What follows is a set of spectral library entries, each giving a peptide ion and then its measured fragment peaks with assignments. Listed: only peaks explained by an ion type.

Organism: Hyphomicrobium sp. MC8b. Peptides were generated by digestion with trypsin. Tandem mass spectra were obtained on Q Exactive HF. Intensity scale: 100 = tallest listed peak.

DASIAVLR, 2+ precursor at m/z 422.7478
658.423: I = 34 "y6"
571.393: I = 19 "y5"
458.308: I = 100 "y4"
441.284: I = 5 "y4-NH3"
387.271: I = 21 "y3"
288.203: I = 9 "y2"
284.195: I = 4 "IAV internal"
274.102: I = 14 "b3"
272.158: I = 16 "ASI internal"
271.176: I = 25 "y2-NH3"
256.091: I = 19 "b3-H2O"
213.159: I = 5 "VL internal"
201.123: I = 11 "SI internal"
187.071: I = 44 "b2"
185.165: I = 3 "VL-CO internal"
185.129: I = 3 "IA internal"
175.119: I = 49 "y1"
173.128: I = 38 "SI-CO internal"
171.113: I = 10 "AV internal"
159.076: I = 97 "a2"
158.092: I = 11 "y1-NH3"
157.133: I = 3 "IA-CO internal"
157.107: I = 3 "y1-H2O"
143.118: I = 4 "AV-CO internal"
88.040: I = 9 "a1"
86.097: I = 64 "immonium L/I"
72.081: I = 4 "immonium V"
60.045: I = 4 "immonium S"
Certainty: 0.99

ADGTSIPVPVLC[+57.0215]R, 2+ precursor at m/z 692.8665
953.561: I = 10 "y8"
840.475: I = 100 "y7"
823.446: I = 3 "y7-NH3"
743.417: I = 3 "y6"
644.354: I = 27 "y5"
627.327: I = 8 "y5-NH3"
527.247: I = 1 "b6-H2O"
431.208: I = 2 "y3-NH3"
414.161: I = 4 "b5-H2O"
393.250: I = 2 "PVPV internal"
318.120: I = 2 "y2-NH3"
310.211: I = 4 "IPV internal"
274.120: I = 1 "LC[+57.0215] internal"
244.093: I = 9 "b3"
211.144: I = 2 "IP internal"
201.123: I = 2 "SI internal"
197.128: I = 9 "PV internal"
187.071: I = 6 "b2"
175.119: I = 12 "y1"
173.056: I = 1 "DG internal"
169.133: I = 11 "PV-CO internal"
158.092: I = 2 "y1-NH3"
145.061: I = 1 "DG-CO internal"
112.087: I = 2 "immonium R-NH3"
Certainty: 0.85
Could also be: ADGSTIPVPVLC[+57.0215]R [0.15]

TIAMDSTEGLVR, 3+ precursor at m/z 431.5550
876.435: I = 7 "y8"
761.416: I = 3 "y7"
674.376: I = 6 "y6"
573.336: I = 25 "y5"
555.328: I = 11 "y5-H2O"
444.292: I = 63 "y4"
387.269: I = 6 "y3"
318.111: I = 8 "AMD internal"
286.176: I = 15 "b3"
274.186: I = 21 "y2"
257.162: I = 11 "y2-NH3"
247.074: I = 9 "MD internal"
215.139: I = 29 "b2"
213.160: I = 3 "LV internal"
203.085: I = 12 "AM internal"
203.066: I = 3 "DS internal"
197.128: I = 3 "b2-H2O"
187.144: I = 100 "a2"
187.071: I = 3 "EG internal"
185.164: I = 11 "LV-CO internal"
185.128: I = 11 "IA internal"
175.119: I = 47 "y1"
175.091: I = 23 "AM-CO internal"
171.113: I = 6 "GL internal"
158.092: I = 9 "y1-NH3"
157.133: I = 24 "IA-CO internal"
143.118: I = 14 "GL-CO internal"
112.087: I = 3 "immonium R-NH3"
104.053: I = 7 "immonium M"
102.055: I = 23 "immonium E"
Certainty: 0.99

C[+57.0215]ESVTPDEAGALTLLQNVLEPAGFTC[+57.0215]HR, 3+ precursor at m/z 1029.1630
1855.954: I = 11 "y16"
1754.907: I = 10 "y15"
1641.831: I = 18 "y14"
1528.738: I = 20 "y13"
1511.709: I = 9 "y13-NH3"
1400.673: I = 22 "y12"
1286.632: I = 14 "y11"
1187.565: I = 40 "y10"
1074.481: I = 27 "y9"
945.437: I = 100 "y8"
777.348: I = 12 "y6"
577.236: I = 6 "b5"
573.258: I = 7 "y4"
559.215: I = 8 "b5-H2O"
541.223: I = 10 "PDEAGA internal"
473.223: I = 7 "y8^2"
458.170: I = 15 "b4-H2O"
413.166: I = 8 "PDEA internal"
377.113: I = 30 "b3"
359.102: I = 32 "b3-H2O"
342.130: I = 8 "PDE internal"
290.080: I = 34 "b2"
262.086: I = 24 "a2"
Certainty: 0.99

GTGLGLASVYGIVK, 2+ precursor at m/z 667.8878
1006.592: I = 55 "y10"
949.566: I = 15 "y9"
836.489: I = 65 "y8"
765.451: I = 40 "y7"
678.418: I = 17 "y6"
579.350: I = 41 "y5"
481.277: I = 20 "b6-H2O"
416.287: I = 37 "y4"
407.192: I = 17 "SVYG internal"
386.206: I = 8 "b5"
368.192: I = 15 "b5-H2O"
334.174: I = 16 "YGI internal"
329.182: I = 14 "b4"
311.173: I = 8 "b4-H2O"
301.186: I = 33 "a4"
246.181: I = 33 "y2"
228.134: I = 22 "GLG internal"
216.098: I = 29 "b3"
198.087: I = 100 "b3-H2O"
171.112: I = 39 "GL internal"
159.076: I = 30 "b2"
147.113: I = 29 "y1"
143.118: I = 56 "GL-CO internal"
141.066: I = 34 "b2-H2O"
136.076: I = 33 "immonium Y"
131.082: I = 18 "a2"
130.086: I = 20 "y1-NH3"
129.103: I = 46 "y1-H2O"
Certainty: 0.99